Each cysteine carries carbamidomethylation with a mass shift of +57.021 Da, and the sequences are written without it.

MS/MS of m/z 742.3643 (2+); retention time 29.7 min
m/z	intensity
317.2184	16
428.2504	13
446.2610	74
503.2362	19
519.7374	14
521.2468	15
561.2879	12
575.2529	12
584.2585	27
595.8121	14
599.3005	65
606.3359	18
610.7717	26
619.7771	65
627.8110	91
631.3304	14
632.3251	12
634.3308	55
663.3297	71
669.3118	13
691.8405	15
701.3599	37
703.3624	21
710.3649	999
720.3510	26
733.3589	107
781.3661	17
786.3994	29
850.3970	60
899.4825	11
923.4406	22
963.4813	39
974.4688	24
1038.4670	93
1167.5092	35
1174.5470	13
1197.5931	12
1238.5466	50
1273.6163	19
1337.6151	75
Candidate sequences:
1. TGAGPHIM[Oxidation]AADEAVK (confidence 99%)
Explained intensity: 97% | Bonds covered: 13 of 14 | Neutral mass: 1482.714 Da | Order not fixed by the main ion series: P5-H6
Peak identities: y3 317.2184 | y4-H2O 428.2504 | y4 446.2610 | b6-H2O 503.2362 | b11++ 519.7374 | b6 521.2468 | y5 561.2879 | b12-H2O++ 575.2529 | b12++ 584.2585 | y12-CH4SO++ 595.8121 | y11++ 599.3005 | a7 606.3359 | b13-H2O++ 610.7717 | b13++ 619.7771 | y12++ 627.8110 | y13-CH4SO++ 631.3304 | y6 632.3251 | b7 634.3308 | y13++ 663.3297 | b14++ 669.3118 | y14++ 691.8405 | y7 703.3624 | precursor-CH4SO++ 710.3649 | precursor-H2O++ 733.3589 | b8 781.3661 | y8-CH4SO 786.3994 | y8 850.3970 | y9-CH4SO 899.4825 | b10 923.4406 | y9 963.4813 | b11-CH4SO 974.4688 | b11 1038.4670 | b12 1167.5092 | b13-CH4SO 1174.5470 | y11 1197.5931 | b13 1238.5466 | b14-CH4SO 1273.6163 | b14 1337.6151

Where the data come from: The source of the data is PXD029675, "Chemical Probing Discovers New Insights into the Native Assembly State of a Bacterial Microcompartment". organism=Salmonella enterica subsp. enterica serovar Typhimurium str. LT2. Recorded for this sample: strain: LT2; treatment: DSSO cross-linker. Proteins were subjected to digestion with trypsin. Acquisition: CID on Orbitrap Fusion Lumos.